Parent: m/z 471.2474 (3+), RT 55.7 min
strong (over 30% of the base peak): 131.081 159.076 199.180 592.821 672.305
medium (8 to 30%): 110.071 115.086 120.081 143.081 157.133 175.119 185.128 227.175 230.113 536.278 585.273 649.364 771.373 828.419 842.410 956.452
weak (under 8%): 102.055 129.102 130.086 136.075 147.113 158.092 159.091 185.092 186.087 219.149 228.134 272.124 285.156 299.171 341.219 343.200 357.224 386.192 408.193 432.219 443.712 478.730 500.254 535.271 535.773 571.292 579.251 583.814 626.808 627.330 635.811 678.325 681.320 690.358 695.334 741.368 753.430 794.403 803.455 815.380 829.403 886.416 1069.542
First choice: SAALLNAVSGTHDR (99%)
Mods: none | Formula: C58H98N20O21 | Theoretical neutral mass: 1410.7215 Da | Error: -0.8 ppm | Bonds covered: 9 of 13 | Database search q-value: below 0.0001 | Precursor neutral mass: 1410.720 Da
Annotation: y6 = 672.305, a2 = 131.081, b2 = 159.076, b3 = 230.113, y7 = 771.373, Imm-H = 110.071, y1 = 175.119, y8 = 842.410, y9 = 956.452, y5 = 585.273, y10 2+ isotope = 535.773, int(LNA) = 299.171, y10 2+ = 535.271, y9 2+ = 478.730, y1-NH3 = 158.092, y12 2+ = 627.330, int(LLN) = 341.219, int(NAV) = 285.156, b4 = 343.200, y7 2+ = 386.192, y10 = 1069.542
Probably mixed in: AAEAALAHVESGMR, charge 3, m/z 471.57; its peaks: b2 = 143.081, b3 = 272.124, y5 = 579.251, y6 = 678.325, y7 = 815.380, y8 = 886.416

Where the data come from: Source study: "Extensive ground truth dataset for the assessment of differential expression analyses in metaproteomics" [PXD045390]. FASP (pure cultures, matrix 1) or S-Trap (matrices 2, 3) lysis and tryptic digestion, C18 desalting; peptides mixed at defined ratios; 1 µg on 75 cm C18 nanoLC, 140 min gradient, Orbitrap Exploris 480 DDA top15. Digestion: trypsin. MS instrument: Orbitrap Exploris 480 | fragmentation: HCD.